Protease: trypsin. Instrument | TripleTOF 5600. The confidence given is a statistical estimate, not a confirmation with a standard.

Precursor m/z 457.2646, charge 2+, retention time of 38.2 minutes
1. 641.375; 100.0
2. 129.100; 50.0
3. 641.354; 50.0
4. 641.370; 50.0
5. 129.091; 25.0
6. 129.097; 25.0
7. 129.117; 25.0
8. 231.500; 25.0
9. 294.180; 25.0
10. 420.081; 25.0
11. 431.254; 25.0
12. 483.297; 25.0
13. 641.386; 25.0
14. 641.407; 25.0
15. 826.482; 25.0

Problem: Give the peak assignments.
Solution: y2 +FK (294.180), y5 +PLH (641.375), y7 +GK (826.482), b5 (483.297)

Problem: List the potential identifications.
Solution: SGKPLHFK
Confidence: 99%

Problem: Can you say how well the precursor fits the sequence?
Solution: Calculation gives m/z 457.2663, hence an error of -3.8 ppm.